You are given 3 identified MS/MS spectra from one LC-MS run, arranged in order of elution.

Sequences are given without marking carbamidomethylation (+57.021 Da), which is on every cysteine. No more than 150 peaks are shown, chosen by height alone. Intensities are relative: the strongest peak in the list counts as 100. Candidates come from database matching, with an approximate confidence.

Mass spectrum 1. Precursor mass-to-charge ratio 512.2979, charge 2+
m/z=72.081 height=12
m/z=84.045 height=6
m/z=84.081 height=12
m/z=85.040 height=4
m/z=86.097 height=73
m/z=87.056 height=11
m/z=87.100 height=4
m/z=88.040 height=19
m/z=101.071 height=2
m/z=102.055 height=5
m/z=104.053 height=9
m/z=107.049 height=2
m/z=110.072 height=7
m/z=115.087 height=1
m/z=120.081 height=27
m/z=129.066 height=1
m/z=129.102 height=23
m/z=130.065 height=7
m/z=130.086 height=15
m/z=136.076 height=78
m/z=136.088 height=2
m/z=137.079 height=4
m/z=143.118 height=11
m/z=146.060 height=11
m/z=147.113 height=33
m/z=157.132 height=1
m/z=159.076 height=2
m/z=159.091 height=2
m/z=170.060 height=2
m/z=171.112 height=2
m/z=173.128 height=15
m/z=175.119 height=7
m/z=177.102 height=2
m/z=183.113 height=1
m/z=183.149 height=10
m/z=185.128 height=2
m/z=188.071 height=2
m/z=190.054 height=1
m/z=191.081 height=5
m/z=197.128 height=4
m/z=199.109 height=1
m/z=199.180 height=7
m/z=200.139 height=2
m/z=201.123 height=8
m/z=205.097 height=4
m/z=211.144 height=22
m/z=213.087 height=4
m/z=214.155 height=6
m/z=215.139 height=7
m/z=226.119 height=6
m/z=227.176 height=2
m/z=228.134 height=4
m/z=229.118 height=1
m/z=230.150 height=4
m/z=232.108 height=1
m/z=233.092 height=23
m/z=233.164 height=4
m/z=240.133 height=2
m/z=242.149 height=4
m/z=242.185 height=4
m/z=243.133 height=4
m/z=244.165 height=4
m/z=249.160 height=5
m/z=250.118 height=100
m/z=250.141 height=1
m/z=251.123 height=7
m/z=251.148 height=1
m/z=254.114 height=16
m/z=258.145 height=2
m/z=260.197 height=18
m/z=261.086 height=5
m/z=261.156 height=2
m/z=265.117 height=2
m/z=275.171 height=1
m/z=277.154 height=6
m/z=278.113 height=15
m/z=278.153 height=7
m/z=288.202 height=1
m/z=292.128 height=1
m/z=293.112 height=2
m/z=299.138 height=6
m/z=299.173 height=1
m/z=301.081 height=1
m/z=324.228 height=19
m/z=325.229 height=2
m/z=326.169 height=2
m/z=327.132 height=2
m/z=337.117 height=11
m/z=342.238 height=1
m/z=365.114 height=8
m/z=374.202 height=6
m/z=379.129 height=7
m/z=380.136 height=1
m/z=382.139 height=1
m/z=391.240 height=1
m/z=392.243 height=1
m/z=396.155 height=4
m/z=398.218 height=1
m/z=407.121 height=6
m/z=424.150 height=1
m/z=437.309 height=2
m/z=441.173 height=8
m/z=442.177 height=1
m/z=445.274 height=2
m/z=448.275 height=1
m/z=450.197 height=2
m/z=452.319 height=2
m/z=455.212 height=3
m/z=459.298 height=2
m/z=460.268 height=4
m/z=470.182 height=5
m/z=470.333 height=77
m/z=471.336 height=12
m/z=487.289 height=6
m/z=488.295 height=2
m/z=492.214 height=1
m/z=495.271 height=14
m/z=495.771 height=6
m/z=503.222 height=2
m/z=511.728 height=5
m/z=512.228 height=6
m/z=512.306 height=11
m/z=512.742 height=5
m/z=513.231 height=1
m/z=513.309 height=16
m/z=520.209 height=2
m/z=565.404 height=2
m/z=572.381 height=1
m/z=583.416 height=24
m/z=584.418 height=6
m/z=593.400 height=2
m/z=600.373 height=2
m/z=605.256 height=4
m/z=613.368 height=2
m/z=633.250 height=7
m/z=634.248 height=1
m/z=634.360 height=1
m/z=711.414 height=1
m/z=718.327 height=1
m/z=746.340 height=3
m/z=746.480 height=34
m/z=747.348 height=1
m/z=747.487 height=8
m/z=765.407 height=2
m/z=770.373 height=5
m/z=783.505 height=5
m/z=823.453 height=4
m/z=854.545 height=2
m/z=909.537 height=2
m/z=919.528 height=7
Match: NYYLPLLK (confident, 99%)
Annotation:
- 84.08: imm. K-NH3
- 86.10: imm. L/I
- 87.06: a1
- 87.10: imm. L/I M+1
- 129.10: y1-H2O
- 130.09: y1-NH3
- 136.08: imm. Y
- 137.08: imm. Y M+1
- 147.11: y1
- 183.15: internal-LP-CO
- 199.18: internal-LL-CO
- 211.14: internal-LP
- 227.18: internal-LL
- 242.19: y2-H2O
- 249.16: internal-YL-CO
- 250.12: a2
- 251.12: a2 M+1
- 260.20: y2
- 261.09: b2-NH3
- 277.15: internal-YL
- 278.11: b2
- 299.14: internal-YY-CO
- 324.23: internal-LPL
- 325.23: internal-LPL M+1
- 327.13: internal-YY
- 424.15: b3-NH3
- 437.31: internal-LPLL
- 441.17: b3
- 442.18: b3 M+1
- 452.32: y4-H2O
- 470.33: y4
- 471.34: y4 M+1
- 487.29: internal-YLPL
- 488.30: internal-YLPL M+1
- 583.42: y5
- 584.42: y5 M+1
- 746.48: y6
- 747.49: y6 M+1
- 909.54: y7

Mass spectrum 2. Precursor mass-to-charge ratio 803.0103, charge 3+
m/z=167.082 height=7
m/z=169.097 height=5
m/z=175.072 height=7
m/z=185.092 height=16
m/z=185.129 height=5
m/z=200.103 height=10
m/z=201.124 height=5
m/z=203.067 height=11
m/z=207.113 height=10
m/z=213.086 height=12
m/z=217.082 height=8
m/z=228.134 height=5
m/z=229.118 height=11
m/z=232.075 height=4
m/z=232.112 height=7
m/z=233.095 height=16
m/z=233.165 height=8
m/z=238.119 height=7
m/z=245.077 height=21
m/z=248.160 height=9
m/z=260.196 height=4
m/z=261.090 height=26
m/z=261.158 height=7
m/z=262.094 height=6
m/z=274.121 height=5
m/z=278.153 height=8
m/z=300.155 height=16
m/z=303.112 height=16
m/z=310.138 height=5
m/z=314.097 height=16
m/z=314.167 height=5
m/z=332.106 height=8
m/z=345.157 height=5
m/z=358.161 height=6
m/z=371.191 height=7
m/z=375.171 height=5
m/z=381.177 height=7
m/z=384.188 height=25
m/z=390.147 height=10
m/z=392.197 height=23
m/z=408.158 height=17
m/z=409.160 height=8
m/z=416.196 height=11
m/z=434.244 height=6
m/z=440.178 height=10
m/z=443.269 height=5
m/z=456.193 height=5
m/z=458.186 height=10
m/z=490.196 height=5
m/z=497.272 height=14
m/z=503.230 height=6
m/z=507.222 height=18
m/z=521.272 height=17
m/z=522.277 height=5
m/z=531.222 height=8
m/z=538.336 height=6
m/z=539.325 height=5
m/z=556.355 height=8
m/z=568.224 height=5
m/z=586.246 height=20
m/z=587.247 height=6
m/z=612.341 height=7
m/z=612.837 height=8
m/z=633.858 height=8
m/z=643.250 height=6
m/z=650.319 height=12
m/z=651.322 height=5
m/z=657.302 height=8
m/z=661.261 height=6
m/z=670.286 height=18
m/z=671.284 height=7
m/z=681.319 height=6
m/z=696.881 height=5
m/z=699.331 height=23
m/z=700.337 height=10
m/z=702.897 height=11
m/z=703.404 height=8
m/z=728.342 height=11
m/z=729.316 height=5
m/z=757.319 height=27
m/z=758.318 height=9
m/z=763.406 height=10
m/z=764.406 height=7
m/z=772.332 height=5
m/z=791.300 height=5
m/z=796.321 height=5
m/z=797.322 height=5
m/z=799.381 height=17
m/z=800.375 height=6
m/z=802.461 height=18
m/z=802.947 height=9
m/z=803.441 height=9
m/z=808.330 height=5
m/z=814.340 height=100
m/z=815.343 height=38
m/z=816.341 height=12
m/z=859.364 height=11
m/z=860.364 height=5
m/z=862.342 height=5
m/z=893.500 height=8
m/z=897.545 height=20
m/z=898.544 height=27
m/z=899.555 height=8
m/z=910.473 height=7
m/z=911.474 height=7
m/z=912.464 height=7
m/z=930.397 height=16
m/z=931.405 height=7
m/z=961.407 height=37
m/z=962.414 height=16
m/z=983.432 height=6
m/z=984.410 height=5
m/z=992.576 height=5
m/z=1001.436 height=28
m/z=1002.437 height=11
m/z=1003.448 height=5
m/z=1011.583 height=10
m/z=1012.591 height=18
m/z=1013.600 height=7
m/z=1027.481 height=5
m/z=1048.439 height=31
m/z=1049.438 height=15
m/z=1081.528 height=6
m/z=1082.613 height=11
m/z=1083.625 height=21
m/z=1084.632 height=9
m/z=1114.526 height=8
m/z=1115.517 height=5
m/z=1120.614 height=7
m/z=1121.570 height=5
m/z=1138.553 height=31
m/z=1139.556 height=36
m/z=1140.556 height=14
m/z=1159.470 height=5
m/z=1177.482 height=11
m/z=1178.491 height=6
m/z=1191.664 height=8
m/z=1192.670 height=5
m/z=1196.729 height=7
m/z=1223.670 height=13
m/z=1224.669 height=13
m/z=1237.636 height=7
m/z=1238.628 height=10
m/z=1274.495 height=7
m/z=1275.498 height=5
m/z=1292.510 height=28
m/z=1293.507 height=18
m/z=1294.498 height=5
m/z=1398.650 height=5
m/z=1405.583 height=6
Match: SDPSAQLCAAIDESFGSYDNMK selected as M+1 (confident, 99%)
Annotation:
- 175.07: a2
- 203.07: b2
- 278.15: y2
- 300.16: internal-AID
- 303.11: internal-CAA
- 314.10: internal-DES-H2O
- 332.11: internal-DES
- 345.16: internal-LCA
- 358.16: internal-IDE
- 371.19: internal-AAID
- 375.17: y3-NH3
- 384.19: internal-PSAQ
- 392.20: y3
- 416.20: internal-LCAA
- 440.18: b5-H2O
- 458.19: b5
- 490.20: y4-NH3
- 497.27: internal-PSAQL
- 507.22: y4
- 586.25: b6
- 587.25: b6 M+1
- 657.30: internal-PSAQLC
- 670.29: y5
- 671.28: y5 M+1
- 681.32: b7-H2O
- 699.33: b7
- 700.34: b7 M+1
- 757.32: y6
- 758.32: y6 M+1
- 796.32: y7-H2O
- 797.32: y7-H2O M+1
- 814.34: y7
- 815.34: y7 M+1
- 816.34: y7 M+2
- 859.36: b8
- 860.36: b8 M+1
- 930.40: b9
- 931.41: b9 M+1
- 961.41: y8
- 962.41: y8 M+1
- 983.43: b10-H2O
- 984.41: b10-NH3
- 1001.44: b10
- 1002.44: b10 M+1
- 1003.45: b10 M+2
- 1048.44: y9
- 1049.44: y9 M+1
- 1114.53: b11
- 1159.47: y10-H2O
- 1177.48: y10
- 1178.49: y10 M+1
- 1274.50: y11-H2O
- 1275.50: y11-H2O M+1
- 1292.51: y11
- 1293.51: y11 M+1
- 1405.58: y12

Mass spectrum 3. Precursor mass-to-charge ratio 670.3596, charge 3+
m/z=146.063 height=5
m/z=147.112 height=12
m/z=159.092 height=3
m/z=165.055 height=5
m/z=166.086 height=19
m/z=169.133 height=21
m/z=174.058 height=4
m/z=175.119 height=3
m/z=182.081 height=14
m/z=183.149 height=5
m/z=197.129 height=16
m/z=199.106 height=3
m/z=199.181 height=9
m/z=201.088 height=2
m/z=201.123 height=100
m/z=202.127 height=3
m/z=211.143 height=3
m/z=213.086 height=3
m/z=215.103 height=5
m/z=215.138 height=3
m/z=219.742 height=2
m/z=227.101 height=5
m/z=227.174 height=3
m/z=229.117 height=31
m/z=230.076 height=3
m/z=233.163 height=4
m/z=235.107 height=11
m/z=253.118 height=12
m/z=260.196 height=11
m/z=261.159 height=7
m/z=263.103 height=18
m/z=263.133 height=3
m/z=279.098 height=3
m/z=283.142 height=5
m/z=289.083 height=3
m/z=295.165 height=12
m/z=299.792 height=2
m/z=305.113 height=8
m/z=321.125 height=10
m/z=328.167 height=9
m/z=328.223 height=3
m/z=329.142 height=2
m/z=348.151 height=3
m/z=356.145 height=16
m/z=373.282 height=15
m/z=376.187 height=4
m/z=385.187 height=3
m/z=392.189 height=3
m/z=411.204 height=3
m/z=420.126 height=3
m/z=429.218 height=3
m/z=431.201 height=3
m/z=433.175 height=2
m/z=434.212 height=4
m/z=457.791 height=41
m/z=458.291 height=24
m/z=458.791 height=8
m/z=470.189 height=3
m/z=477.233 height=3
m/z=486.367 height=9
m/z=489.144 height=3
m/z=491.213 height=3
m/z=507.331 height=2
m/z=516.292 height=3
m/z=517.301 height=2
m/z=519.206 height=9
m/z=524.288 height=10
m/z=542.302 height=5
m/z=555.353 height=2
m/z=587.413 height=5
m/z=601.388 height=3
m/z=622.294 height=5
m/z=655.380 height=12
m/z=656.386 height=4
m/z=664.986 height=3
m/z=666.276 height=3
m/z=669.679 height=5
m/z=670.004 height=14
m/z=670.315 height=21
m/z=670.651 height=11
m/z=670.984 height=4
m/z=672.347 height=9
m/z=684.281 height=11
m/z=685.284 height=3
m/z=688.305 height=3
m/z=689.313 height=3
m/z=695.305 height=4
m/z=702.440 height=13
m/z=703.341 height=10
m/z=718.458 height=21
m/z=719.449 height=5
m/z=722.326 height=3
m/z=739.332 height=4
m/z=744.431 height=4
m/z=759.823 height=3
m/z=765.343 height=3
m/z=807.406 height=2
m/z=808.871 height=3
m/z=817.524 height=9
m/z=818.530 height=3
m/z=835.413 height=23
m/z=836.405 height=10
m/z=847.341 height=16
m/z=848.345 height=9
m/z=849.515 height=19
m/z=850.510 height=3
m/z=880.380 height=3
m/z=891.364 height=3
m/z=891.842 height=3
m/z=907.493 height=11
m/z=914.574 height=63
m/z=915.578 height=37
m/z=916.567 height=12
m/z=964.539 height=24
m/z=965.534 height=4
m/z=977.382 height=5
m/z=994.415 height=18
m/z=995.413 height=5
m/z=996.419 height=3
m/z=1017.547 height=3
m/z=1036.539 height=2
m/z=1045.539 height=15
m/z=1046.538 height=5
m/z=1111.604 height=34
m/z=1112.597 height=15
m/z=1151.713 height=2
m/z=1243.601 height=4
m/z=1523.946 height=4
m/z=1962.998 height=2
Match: VDNPEEYFVPVMTILLK selected as M+2 (confident, 99%)
Annotation:
- 147.11: y1
- 215.10: b2
- 260.20: y2
- 328.17: internal-PVM
- 328.22: internal-TIL
- 329.14: b3
- 356.15: internal-PEE
- 373.28: y3
- 429.22: internal-PVMT
- 457.79: y8^2
- 458.29: y8^2 M+1
- 458.79: y8^2 M+2
- 470.19: internal-NPEE
- 486.37: y4
- 507.33: y9^2
- 519.21: internal-PEEY
- 542.30: internal-PVMTI
- 587.41: y5
- 655.38: internal-PVMTIL
- 656.39: internal-PVMTIL M+1
- 666.28: b6-H2O
- 684.28: b6
- 685.28: b6 M+1
- 718.46: y6
- 765.34: internal-PEEYFV
- 817.52: y7
- 818.53: y7 M+1
- 847.34: b7
- 848.35: b7 M+1
- 914.57: y8
- 915.58: y8 M+1
- 977.38: b8-NH3
- 994.42: b8
- 995.41: b8 M+1
- 996.42: b8 M+2

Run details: Taxonomy: Psylliodes chrysocephalus. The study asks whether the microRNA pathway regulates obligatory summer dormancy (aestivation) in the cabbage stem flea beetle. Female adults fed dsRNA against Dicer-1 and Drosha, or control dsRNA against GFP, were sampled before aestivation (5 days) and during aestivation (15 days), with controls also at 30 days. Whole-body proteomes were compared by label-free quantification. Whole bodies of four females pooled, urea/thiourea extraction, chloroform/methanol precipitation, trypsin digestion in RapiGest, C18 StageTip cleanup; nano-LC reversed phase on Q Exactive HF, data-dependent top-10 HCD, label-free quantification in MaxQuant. Experimental condition: material: whole body, adult females (pool of 4). The enzyme used for digestion was trypsin. Frag. method: HCD.